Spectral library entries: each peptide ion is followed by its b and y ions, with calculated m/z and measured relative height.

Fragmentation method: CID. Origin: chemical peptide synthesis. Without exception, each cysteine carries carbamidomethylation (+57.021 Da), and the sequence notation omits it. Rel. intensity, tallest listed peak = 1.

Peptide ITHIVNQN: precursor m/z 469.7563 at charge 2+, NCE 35
* 133.061: 0.05 y1
* 215.139: 0.01 b2
* 261.119: 0.15 y2
* 339.700: 0.08 b6²⁺
* 352.198: 0.18 b3
* 375.162: 0.75 y3
* 403.730: 0.27 b7²⁺
* 564.350: 1.00 b5
* 587.315: 0.07 y5
* 678.393: 0.33 b6
* 724.374: 0.06 y6
* 806.452: 0.68 b7
* 825.421: 0.02 y7

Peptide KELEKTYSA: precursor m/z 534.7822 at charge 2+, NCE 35
* 177.087: 0.16 y2
* 250.639: 0.09 b4²⁺
* 258.145: 0.12 b2
* 340.150: 0.07 y3
* 371.229: 0.17 b3
* 441.198: 0.07 y4
* 446.742: 0.22 b7²⁺
* 490.258: 0.26 b8²⁺
* 500.271: 0.29 b4
* 569.293: 0.29 y5
* 628.366: 0.29 b5
* 698.336: 0.29 y6
* 729.414: 0.10 b6
* 811.420: 0.93 y7
* 892.477: 0.26 b7
* 940.462: 1.00 y8

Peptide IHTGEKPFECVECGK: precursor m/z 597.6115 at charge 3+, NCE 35
* 251.150: 0.19 b2
* 352.198: 0.02 b3
* 364.165: 0.03 y3
* 493.208: 0.02 y4
* 520.264: 0.01 b9²⁺
* 563.239: 0.05 y9²⁺
* 592.276: 0.67 y5
* 627.286: 0.03 y10²⁺
* 720.318: 0.26 y12²⁺
* 752.307: 0.05 y6
* 770.842: 1.00 y13²⁺
* 822.861: 0.03 b14²⁺
* 881.349: 0.02 y7
* 1125.470: 0.05 y9

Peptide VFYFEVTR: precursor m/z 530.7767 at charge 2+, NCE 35
* 175.119: 0.03 y1
* 247.144: 0.32 b2
* 276.167: 0.05 y2
* 375.235: 0.08 y3
* 407.708: 0.10 y6²⁺
* 410.207: 0.14 b3
* 481.243: 0.05 y7²⁺
* 504.278: 0.14 y4
* 557.276: 0.04 b4
* 651.346: 0.29 y5
* 686.318: 0.04 b5
* 785.387: 0.03 b6
* 814.409: 1.00 y6
* 886.435: 0.02 b7
* 961.478: 0.03 y7

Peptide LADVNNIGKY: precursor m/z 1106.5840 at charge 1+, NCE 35
* 310.176: 0.01 y2
* 367.198: 0.05 y3
* 399.224: 0.09 b4
* 480.282: 0.13 y4
* 513.267: 0.06 b5
* 594.325: 0.24 y5
* 627.310: 0.30 b6
* 708.367: 0.33 y6
* 740.394: 0.76 b7
* 797.415: 0.16 b8
* 807.436: 1.00 y7
* 922.463: 0.31 y8
* 925.510: 0.58 b9
* 993.500: 0.04 y9

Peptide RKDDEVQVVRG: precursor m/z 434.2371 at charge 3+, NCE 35
* 143.105: 0.02 b2²⁺
* 200.619: 0.04 b3²⁺
* 215.642: 0.09 y4²⁺
* 232.140: 0.12 y2
* 258.132: 0.26 b4²⁺
* 279.672: 0.08 y5²⁺
* 285.203: 0.09 b2
* 322.654: 0.06 b5²⁺
* 329.206: 0.10 y6²⁺
* 331.209: 0.39 y3
* 372.188: 0.46 b6²⁺
* 393.727: 0.02 y7²⁺
* 400.230: 0.11 b3
* 430.277: 0.16 y4
* 451.241: 0.01 y8²⁺
* 485.751: 0.12 b8²⁺
* 515.257: 0.19 b4
* 535.285: 0.03 b9²⁺
* 558.336: 1.00 y5
* 572.801: 0.08 y10²⁺
* 613.336: 0.06 b10²⁺
* 644.300: 0.13 b5
* 657.404: 0.06 y6
* 743.368: 0.17 b6
* 786.447: 0.03 y7
* 871.427: 0.01 b7

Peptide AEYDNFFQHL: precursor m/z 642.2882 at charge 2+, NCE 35
* 201.087: 0.11 b2
* 269.161: 0.14 y2
* 364.150: 0.06 b3
* 397.219: 0.09 y3
* 460.717: 0.01 y7²⁺
* 479.177: 0.09 b4
* 542.248: 1.00 y8²⁺
* 544.288: 0.75 y4
* 576.741: 0.27 b9²⁺
* 593.220: 0.07 b5
* 606.770: 0.04 y9²⁺
* 691.356: 0.23 y5
* 740.289: 0.19 b6
* 805.399: 0.28 y6
* 887.357: 0.04 b7
* 920.426: 0.32 y7
* 1015.416: 0.05 b8
* 1083.489: 0.52 y8

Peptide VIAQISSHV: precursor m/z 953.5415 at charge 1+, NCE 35
* 342.177: 0.06 y3
* 412.255: 0.13 b4
* 429.209: 0.31 y4
* 525.340: 0.21 b5
* 542.293: 0.22 y5
* 612.372: 0.10 b6
* 699.404: 0.09 b7
* 836.462: 1.00 b8
* 854.473: 0.23 y8

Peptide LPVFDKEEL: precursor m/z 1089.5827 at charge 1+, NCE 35
* 310.213: 0.01 b3
* 457.281: 0.04 b4
* 518.282: 0.12 y4
* 572.308: 0.23 b5
* 633.309: 0.16 y5
* 700.403: 0.43 b6
* 780.377: 0.33 y6
* 829.445: 0.39 b7
* 879.446: 0.05 y7
* 958.488: 1.00 b8
* 976.499: 0.17 y8

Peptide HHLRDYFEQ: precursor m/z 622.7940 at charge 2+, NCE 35
* 275.125: 0.36 b2
* 276.119: 0.21 y2
* 423.187: 0.05 y3
* 485.238: 0.17 b7²⁺
* 485.735: 0.02 y7²⁺
* 544.310: 0.12 b4
* 549.759: 0.67 b8²⁺
* 586.251: 0.07 y4
* 701.278: 0.43 y5
* 969.469: 1.00 b7
* 970.463: 0.24 y7
* 1098.512: 0.45 b8

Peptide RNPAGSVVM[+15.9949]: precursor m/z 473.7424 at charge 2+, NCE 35
* 166.053: 0.45 y1
* 265.122: 0.46 y2
* 271.151: 0.09 b2
* 341.685: 0.07 b7²⁺
* 364.190: 0.10 y3
* 368.204: 0.03 b3
* 391.219: 0.15 b8²⁺
* 439.241: 0.13 b4
* 451.222: 0.08 y4
* 496.263: 0.05 b5
* 508.244: 0.09 y5
* 583.295: 0.12 b6
* 676.333: 0.10 y7
* 682.363: 0.66 b7
* 781.432: 1.00 b8

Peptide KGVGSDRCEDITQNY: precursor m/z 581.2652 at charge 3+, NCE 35
* 182.081: 0.04 y1
* 296.124: 0.06 y2
* 424.183: 0.02 y3
* 495.227: 0.01 b9²⁺
* 525.230: 0.04 y4
* 552.741: 0.04 b10²⁺
* 609.283: 0.18 b11²⁺
* 659.806: 0.14 b12²⁺
* 723.836: 0.30 b13²⁺
* 780.857: 1.00 b14²⁺